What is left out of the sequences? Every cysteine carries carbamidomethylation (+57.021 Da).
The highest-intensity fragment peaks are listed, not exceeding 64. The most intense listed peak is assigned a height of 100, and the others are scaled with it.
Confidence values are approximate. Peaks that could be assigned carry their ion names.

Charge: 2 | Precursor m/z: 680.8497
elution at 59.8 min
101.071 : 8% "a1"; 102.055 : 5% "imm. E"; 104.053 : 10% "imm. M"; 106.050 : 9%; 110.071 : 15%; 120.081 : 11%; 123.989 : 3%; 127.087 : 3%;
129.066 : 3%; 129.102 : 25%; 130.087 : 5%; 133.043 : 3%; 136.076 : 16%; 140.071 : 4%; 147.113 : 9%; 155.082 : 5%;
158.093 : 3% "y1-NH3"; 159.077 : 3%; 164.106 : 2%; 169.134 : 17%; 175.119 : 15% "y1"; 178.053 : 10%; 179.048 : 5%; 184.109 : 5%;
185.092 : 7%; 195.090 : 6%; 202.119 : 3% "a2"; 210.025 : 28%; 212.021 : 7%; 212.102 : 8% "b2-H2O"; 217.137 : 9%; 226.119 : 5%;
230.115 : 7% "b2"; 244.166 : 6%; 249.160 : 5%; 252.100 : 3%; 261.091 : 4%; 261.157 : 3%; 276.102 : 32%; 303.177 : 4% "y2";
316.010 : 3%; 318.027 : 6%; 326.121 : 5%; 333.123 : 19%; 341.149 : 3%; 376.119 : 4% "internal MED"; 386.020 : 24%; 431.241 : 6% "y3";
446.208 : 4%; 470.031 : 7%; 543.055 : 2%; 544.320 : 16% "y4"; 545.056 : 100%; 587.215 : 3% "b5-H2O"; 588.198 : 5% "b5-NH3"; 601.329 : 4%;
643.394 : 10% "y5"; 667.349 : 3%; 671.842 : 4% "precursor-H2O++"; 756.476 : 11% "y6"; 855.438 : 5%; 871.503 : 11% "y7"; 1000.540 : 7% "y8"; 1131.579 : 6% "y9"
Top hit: QTMEDLVIQQR
P(correct): 99%
PTMs: none; Calculated monoisotopic mass: 1359.6816 Da; Precursor error: +2.3 ppm; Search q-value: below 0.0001; Protein match: WD domain, G-beta repeat-containing protein (BN1205_013630, A0A125YFJ3); Residues: 448-458; Measured neutral mass: 1359.685 Da

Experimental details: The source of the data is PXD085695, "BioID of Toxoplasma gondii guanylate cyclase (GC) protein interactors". Source species: Toxoplasma gondii RH. Protein cleavage by trypsin. MS instrument: Q Exactive.